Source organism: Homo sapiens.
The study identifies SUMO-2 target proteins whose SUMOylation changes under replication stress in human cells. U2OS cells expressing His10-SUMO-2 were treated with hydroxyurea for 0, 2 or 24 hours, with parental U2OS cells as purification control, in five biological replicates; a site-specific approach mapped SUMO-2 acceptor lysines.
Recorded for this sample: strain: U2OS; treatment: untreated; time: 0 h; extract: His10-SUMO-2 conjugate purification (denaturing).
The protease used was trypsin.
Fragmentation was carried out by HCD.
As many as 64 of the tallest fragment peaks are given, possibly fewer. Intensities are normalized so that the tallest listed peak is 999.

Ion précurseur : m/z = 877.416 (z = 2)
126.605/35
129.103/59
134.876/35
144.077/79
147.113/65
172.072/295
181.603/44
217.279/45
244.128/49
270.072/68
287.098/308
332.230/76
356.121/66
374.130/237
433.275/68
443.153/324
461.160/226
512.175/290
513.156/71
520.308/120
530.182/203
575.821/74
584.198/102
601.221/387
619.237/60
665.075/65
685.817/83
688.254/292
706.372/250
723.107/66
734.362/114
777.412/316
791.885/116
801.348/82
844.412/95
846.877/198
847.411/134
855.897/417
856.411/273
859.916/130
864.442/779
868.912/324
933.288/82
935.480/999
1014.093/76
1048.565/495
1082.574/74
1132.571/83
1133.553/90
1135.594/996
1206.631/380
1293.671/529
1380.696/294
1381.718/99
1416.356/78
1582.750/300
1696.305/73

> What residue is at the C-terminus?
K, lysine.

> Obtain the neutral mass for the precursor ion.
In daltons, 1752.817, from (m/z − 1.00728) × 2.

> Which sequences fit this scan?
  (carb)-QDSSSASLASAGESTGKK (confidence 99%)

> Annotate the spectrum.
129.103 is y1-H2O, 144.077 is a1, 147.113 is y1, 172.072 is b1, 270.072 is b2-NH3, 287.098 is b2, 332.230 is y3, 356.121 is b3-H2O, 374.130 is b3, 433.275 is y4, 443.153 is b4-H2O, 461.160 is b4, 520.308 is y5, 530.182 is b5-H2O, 601.221 is b6-H2O, 619.237 is b6, 688.254 is b7-H2O, 706.372 is y7, 734.362 is y16++, 777.412 is y8, 791.885 is y17++, 847.411 is y9-NH3, 864.442 is y9, 935.480 is y10, 1048.565 is y11, 1135.594 is y12, 1206.631 is y13, 1293.671 is y14, 1380.696 is y15, 1582.750 is y17

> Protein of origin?
NK-tumor recognition protein (NKTR, P30414), residues 1194 to 1211.

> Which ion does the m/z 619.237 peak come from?
The peak at m/z 619.237 is b6: the first 6 residues (QDSSSA), charge 1+.

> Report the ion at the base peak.
The peak at m/z 935.480 belongs to y10, i.e. the last 10 residues (ASAGESTGKK), charge 1+.